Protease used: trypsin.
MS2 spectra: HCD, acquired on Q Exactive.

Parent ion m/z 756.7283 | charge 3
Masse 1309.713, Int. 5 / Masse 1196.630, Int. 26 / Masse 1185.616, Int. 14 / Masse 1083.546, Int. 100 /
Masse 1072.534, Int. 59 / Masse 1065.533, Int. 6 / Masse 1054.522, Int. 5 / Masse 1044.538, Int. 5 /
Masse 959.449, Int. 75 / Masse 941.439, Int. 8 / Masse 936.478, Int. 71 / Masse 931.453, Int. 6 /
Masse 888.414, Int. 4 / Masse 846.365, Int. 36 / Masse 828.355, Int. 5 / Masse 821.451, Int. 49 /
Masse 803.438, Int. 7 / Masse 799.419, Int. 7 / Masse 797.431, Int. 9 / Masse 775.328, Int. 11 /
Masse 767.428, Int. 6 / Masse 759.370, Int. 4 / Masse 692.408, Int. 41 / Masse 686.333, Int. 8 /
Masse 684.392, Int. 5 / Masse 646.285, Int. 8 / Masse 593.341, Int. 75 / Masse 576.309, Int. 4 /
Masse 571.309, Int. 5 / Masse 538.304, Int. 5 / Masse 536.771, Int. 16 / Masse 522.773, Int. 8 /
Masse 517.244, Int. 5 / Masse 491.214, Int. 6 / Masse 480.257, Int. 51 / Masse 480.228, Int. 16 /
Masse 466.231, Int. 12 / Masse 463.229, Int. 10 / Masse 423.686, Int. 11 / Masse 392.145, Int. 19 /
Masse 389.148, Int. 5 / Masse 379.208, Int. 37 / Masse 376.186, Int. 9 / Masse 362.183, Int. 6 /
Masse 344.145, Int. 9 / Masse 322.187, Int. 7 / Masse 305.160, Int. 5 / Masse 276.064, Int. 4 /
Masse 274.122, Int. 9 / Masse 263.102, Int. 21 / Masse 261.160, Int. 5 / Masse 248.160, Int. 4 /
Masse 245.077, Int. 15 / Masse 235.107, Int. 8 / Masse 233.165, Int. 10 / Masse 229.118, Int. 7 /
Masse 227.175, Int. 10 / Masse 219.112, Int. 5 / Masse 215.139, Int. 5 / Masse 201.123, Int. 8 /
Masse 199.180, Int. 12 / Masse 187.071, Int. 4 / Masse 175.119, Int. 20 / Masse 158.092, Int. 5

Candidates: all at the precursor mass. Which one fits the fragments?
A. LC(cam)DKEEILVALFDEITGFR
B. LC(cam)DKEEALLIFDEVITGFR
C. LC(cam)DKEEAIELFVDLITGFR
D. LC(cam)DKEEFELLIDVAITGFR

Answer: B, LC(cam)DKEEALLIFDEVITGFR. Matched ions (b and y): 11 for A, 23 for B, 16 for C and 10 for D.

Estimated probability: 99%
Interpreted peaks:
y9 1083.55
b8 959.45
y5 593.34
y8 936.48
b9 1072.53
y4 480.26
y7 821.45
y6 692.41
y3 379.21
b7 846.37
y10 1196.63
int. FD 263.10
y1 175.12
int. FDE 392.15
b8++ 480.23
b9++ 536.77
int. DE 245.08
b10 1185.62
int. LL-CO 199.18
b7++ 423.69
b6 775.33
y4-NH3 463.23
int. LL 227.18
int. IF-CO 233.17
int. DEV 344.15
b2 274.12
int. IFD 376.19
int. FD-CO 235.11
b5 646.29
b8-H2O 941.44
int. EV-CO 201.12
y2 322.19
y7-H2O 803.44
int. EV 229.12
int. FDEV 491.21
a8 931.45
y9-H2O 1065.53
y3-NH3 362.18
b3 389.15
b4 517.24
int. IT 215.14
a9 1044.54
y11 1309.71
b9-H2O 1054.52
int. IF 261.16
y2-NH3 305.16
y1-NH3 158.09
b7-H2O 828.36
y5-NH3 576.31
int. C(cam)D 276.06